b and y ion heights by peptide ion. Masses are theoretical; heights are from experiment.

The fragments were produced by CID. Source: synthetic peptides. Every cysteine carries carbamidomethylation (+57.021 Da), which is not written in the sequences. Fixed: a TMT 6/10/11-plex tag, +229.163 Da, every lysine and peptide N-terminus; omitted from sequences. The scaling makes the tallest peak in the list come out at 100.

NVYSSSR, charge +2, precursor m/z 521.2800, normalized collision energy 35
<mz>867.441</mz><i>55.86</i> [b6]
<mz>780.409</mz><i>59.72</i> [b5]
<mz>698.347</mz><i>55.86</i> [y6]
<mz>693.377</mz><i>81.84</i> [b4]
<mz>606.345</mz><i>81.84</i> [b3]
<mz>599.278</mz><i>71.44</i> [y5]
<mz>443.282</mz><i>100.00</i> [b2]
<mz>436.215</mz><i>16.88</i> [y4]
<mz>349.183</mz><i>15.59</i> [y3]
<mz>344.213</mz><i>66.21</i> [b1]
<mz>300.143</mz><i>1.30</i> [y5++]
<mz>262.151</mz><i>9.09</i> [y2]
<mz>175.119</mz><i>36.35</i> [y1]

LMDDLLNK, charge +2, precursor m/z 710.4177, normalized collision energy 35
<mz>1077.581</mz><i>35.01</i> [y7]
<mz>1044.560</mz><i>12.00</i> [b7]
<mz>946.541</mz><i>18.99</i> [y6]
<mz>930.517</mz><i>22.00</i> [b6]
<mz>831.514</mz><i>75.00</i> [y5]
<mz>817.433</mz><i>28.00</i> [b5]
<mz>716.487</mz><i>48.00</i> [y4]
<mz>704.349</mz><i>50.00</i> [b4]
<mz>603.403</mz><i>29.00</i> [y3]
<mz>589.322</mz><i>100.00</i> [b3]
<mz>490.319</mz><i>30.00</i> [y2]
<mz>474.295</mz><i>14.00</i> [b2]
<mz>473.774</mz><i>10.00</i> [y6++]
<mz>376.276</mz><i>26.00</i> [y1]
<mz>343.254</mz><i>26.00</i> [b1]

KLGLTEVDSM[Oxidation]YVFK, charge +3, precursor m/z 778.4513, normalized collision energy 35
<mz>1314.803</mz><i>1.00</i> [b8]
<mz>1199.776</mz><i>1.00</i> [b7]
<mz>1134.570</mz><i>3.00</i> [y7]
<mz>1100.708</mz><i>1.00</i> [b6]
<mz>1019.543</mz><i>5.00</i> [y6]
<mz>979.539</mz><i>5.00</i> [b13++]
<mz>932.511</mz><i>2.00</i> [y5]
<mz>906.005</mz><i>15.00</i> [b12++]
<mz>873.963</mz><i>4.00</i> [y13++]
<mz>856.471</mz><i>12.00</i> [b11++]
<mz>785.476</mz><i>6.00</i> [y4]
<mz>757.534</mz><i>100.00</i> [b3]
<mz>701.421</mz><i>10.00</i> [b9++]
<mz>657.905</mz><i>18.99</i> [b8++]
<mz>622.413</mz><i>10.00</i> [y3]
<mz>600.392</mz><i>9.00</i> [b7++]
<mz>550.858</mz><i>10.00</i> [b6++]
<mz>523.344</mz><i>18.99</i> [y2]
<mz>486.336</mz><i>1.00</i> [b5++]
<mz>435.812</mz><i>1.00</i> [b4++]
<mz>376.276</mz><i>5.00</i> [y1]

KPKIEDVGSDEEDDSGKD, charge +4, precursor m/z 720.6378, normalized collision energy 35
<mz>1481.644</mz><i>2.00</i> [y12]
<mz>1147.058</mz><i>3.00</i> [y17++]
<mz>1123.495</mz><i>15.00</i> [y8]
<mz>1065.580</mz><i>11.00</i> [b13++]
<mz>1008.067</mz><i>23.00</i> [b12++]
<mz>994.453</mz><i>6.00</i> [y7]
<mz>943.546</mz><i>17.00</i> [b11++]
<mz>879.024</mz><i>16.00</i> [b10++]
<mz>865.410</mz><i>18.01</i> [y6]
<mz>821.511</mz><i>5.00</i> [b9++]
<mz>797.083</mz><i>21.00</i> [b16+++]
<mz>777.995</mz><i>34.01</i> [b8++]
<mz>750.383</mz><i>58.01</i> [y5]
<mz>749.484</mz><i>100.00</i> [b7++]
<mz>732.690</mz><i>4.00</i> [y16+++]
<mz>710.723</mz><i>42.99</i> [b13+++]
<mz>699.950</mz><i>16.00</i> [b6++]
<mz>691.792</mz><i>3.00</i> [y11++]
<mz>684.481</mz><i>2.00</i> [b2]
<mz>672.380</mz><i>87.99</i> [b12+++]
<mz>663.281</mz><i>9.00</i> [y10++]
<mz>642.436</mz><i>3.00</i> [b5++]
<mz>635.356</mz><i>33.01</i> [y4]
<mz>629.366</mz><i>36.01</i> [b11+++]
<mz>619.765</mz><i>4.00</i> [y9++]
<mz>587.428</mz><i>16.00</i> [b1]
<mz>586.352</mz><i>43.99</i> [b10+++]
<mz>548.324</mz><i>39.99</i> [y3]
<mz>518.999</mz><i>2.00</i> [b8+++]
<mz>499.992</mz><i>3.00</i> [b7+++]
<mz>497.730</mz><i>1.00</i> [y7++]
<mz>491.303</mz><i>11.00</i> [y2]
<mz>466.969</mz><i>33.01</i> [b6+++]
<mz>433.209</mz><i>1.00</i> [y6++]
<mz>428.627</mz><i>4.00</i> [b5+++]
<mz>318.182</mz><i>3.00</i> [y4++]
<mz>294.218</mz><i>3.00</i> [b1++]

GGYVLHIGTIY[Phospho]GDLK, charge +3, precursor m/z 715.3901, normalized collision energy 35
<mz>1288.675</mz><i>2.00</i> [y9]
<mz>1175.591</mz><i>8.00</i> [y8]
<mz>1118.570</mz><i>3.00</i> [y7]
<mz>1026.593</mz><i>1.00</i> [b8]
<mz>1017.522</mz><i>6.00</i> [y6]
<mz>969.572</mz><i>7.00</i> [b7]
<mz>929.489</mz><i>1.00</i> [y14++]
<mz>904.438</mz><i>18.99</i> [y5]
<mz>900.979</mz><i>1.00</i> [y13++]
<mz>884.947</mz><i>5.00</i> [b14++]
<mz>856.488</mz><i>25.00</i> [b6]
<mz>828.405</mz><i>17.00</i> [b13++]
<mz>819.447</mz><i>24.00</i> [y12++]
<mz>770.892</mz><i>3.00</i> [b12++]
<mz>769.913</mz><i>2.00</i> [y11++]
<mz>742.381</mz><i>9.00</i> [b11++]
<mz>719.429</mz><i>28.00</i> [b5]
<mz>661.408</mz><i>15.00</i> [y4]
<mz>644.841</mz><i>12.00</i> [y9++]
<mz>620.866</mz><i>6.00</i> [b10++]
<mz>606.345</mz><i>18.99</i> [b4]
<mz>604.387</mz><i>5.00</i> [y3]
<mz>588.299</mz><i>10.00</i> [y8++]
<mz>564.324</mz><i>14.00</i> [b9++]
<mz>559.788</mz><i>3.00</i> [y7++]
<mz>513.800</mz><i>100.00</i> [b8++]
<mz>509.265</mz><i>3.00</i> [y6++]
<mz>507.276</mz><i>8.00</i> [b3]
<mz>489.360</mz><i>38.99</i> [y2]
<mz>485.290</mz><i>37.99</i> [b7++]
<mz>428.748</mz><i>47.00</i> [b6++]
<mz>376.276</mz><i>29.00</i> [y1]
<mz>344.213</mz><i>2.00</i> [b2]
<mz>331.208</mz><i>2.00</i> [y4++]
<mz>287.192</mz><i>9.00</i> [b1]

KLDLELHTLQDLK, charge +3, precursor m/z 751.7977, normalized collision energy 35
<mz>1438.847</mz><i>5.71</i> [y10]
<mz>1325.763</mz><i>5.71</i> [y9]
<mz>1307.809</mz><i>2.86</i> [b7]
<mz>1196.720</mz><i>2.86</i> [y8]
<mz>1170.750</mz><i>25.71</i> [b6]
<mz>1083.636</mz><i>14.28</i> [y7]
<mz>1057.666</mz><i>37.13</i> [b5]
<mz>946.577</mz><i>74.27</i> [y6]
<mz>939.559</mz><i>34.28</i> [b12++]
<mz>928.623</mz><i>5.71</i> [b4]
<mz>883.017</mz><i>62.84</i> [b11++]
<mz>845.529</mz><i>60.01</i> [y5]
<mz>833.982</mz><i>8.57</i> [y12++]
<mz>825.503</mz><i>45.70</i> [b10++]
<mz>815.539</mz><i>37.13</i> [b3]
<mz>761.474</mz><i>8.57</i> [b9++]
<mz>732.445</mz><i>68.55</i> [y4]
<mz>719.927</mz><i>34.28</i> [y10++]
<mz>704.932</mz><i>68.55</i> [b8++]
<mz>700.512</mz><i>8.57</i> [b2]
<mz>663.385</mz><i>8.57</i> [y9++]
<mz>654.408</mz><i>100.00</i> [b7++]
<mz>604.387</mz><i>42.85</i> [y3]
<mz>598.864</mz><i>31.42</i> [y8++]
<mz>587.428</mz><i>14.28</i> [b1]
<mz>585.879</mz><i>74.27</i> [b6++]
<mz>542.322</mz><i>25.71</i> [y7++]
<mz>529.337</mz><i>37.13</i> [b5++]
<mz>489.360</mz><i>85.69</i> [y2]
<mz>473.792</mz><i>8.57</i> [y6++]
<mz>464.815</mz><i>2.86</i> [b4++]
<mz>408.273</mz><i>45.70</i> [b3++]
<mz>376.276</mz><i>88.57</i> [y1]

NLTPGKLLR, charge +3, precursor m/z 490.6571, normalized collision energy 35
<mz>1013.667</mz><i>1.35</i> [y7]
<mz>912.619</mz><i>9.46</i> [y6]
<mz>655.398</mz><i>6.76</i> [b4]
<mz>648.426</mz><i>100.00</i> [b8++]
<mz>591.884</mz><i>78.37</i> [b7++]
<mz>563.879</mz><i>27.03</i> [y8++]
<mz>558.345</mz><i>29.74</i> [b3]
<mz>535.342</mz><i>52.69</i> [b6++]
<mz>507.337</mz><i>13.51</i> [y7++]
<mz>457.297</mz><i>59.47</i> [b2]
<mz>408.287</mz><i>1.35</i> [y5++]
<mz>401.287</mz><i>4.05</i> [y3]
<mz>379.776</mz><i>2.70</i> [y4++]
<mz>344.213</mz><i>18.92</i> [b1]
<mz>288.203</mz><i>2.70</i> [y2]
<mz>175.119</mz><i>28.37</i> [y1]

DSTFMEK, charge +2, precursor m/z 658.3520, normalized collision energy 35
<mz>971.507</mz><i>79.00</i> [y6]
<mz>940.428</mz><i>68.02</i> [b6]
<mz>884.475</mz><i>36.01</i> [y5]
<mz>811.386</mz><i>40.99</i> [b5]
<mz>783.427</mz><i>52.00</i> [y4]
<mz>680.345</mz><i>30.00</i> [b4]
<mz>636.359</mz><i>100.00</i> [y3]
<mz>533.277</mz><i>28.00</i> [b3]
<mz>505.318</mz><i>46.00</i> [y2]
<mz>486.257</mz><i>1.00</i> [y6++]
<mz>432.229</mz><i>25.00</i> [b2]
<mz>376.276</mz><i>79.98</i> [y1]
<mz>345.197</mz><i>58.98</i> [b1]